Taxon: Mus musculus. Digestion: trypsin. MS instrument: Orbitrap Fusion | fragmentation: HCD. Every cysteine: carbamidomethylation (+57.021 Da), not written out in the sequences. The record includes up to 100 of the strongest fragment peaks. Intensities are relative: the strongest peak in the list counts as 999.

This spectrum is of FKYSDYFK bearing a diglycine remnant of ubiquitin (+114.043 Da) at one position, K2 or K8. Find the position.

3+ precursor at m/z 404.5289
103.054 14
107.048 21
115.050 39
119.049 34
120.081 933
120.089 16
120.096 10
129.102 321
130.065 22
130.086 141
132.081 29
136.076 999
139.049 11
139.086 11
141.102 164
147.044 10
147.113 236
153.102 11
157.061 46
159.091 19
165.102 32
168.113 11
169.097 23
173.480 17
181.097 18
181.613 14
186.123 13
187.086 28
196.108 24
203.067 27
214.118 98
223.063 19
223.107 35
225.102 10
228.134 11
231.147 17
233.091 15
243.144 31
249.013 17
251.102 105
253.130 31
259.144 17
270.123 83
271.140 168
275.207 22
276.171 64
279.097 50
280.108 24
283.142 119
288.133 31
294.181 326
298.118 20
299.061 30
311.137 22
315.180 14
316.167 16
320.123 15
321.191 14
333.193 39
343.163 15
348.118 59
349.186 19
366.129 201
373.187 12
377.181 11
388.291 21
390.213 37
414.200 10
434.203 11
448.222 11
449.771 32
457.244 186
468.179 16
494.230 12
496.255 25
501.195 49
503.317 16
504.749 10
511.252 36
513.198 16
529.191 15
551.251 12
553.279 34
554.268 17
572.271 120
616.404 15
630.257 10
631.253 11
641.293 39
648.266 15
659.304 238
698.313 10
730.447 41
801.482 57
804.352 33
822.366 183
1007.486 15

site: K2 | peptide: FK(+114.04)YSDYFK. Fits K2, not K8: y1+ at 147.113, y2+ at 294.181 and y5+ at 659.304.

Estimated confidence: 99%
Ions assigned: y1+ 147.11; y2+ 294.18; y3+ 457.24; y4+ 572.27; y5+ 659.30; y6+ 822.37; b2+ 390.21; b3+ 553.28; y1-H2O+ 129.10; y1-NH3+ 130.09; y2-H2O+ 276.17; y5-H2O+ 641.29; y6-H2O+ 804.35; b2-NH3+ 373.19; int SD 203.07; int YS-CO 223.11; int YS-H2O 233.09; int YS 251.10; int DY 279.10; int YF-CO 283.14; int YF 311.14; int YSD-H2O 348.12; int YSD 366.13; int SDYF 513.20; int YSDY 529.19; immonium F 120.08; immonium Y 136.08
Probable second peptide in the scan: EWPANLDLKK (3+), giving y2+ 275.21; y3+ 388.29; y4+ 503.32; y5+ 616.40; y6+ 730.45; y7+ 801.48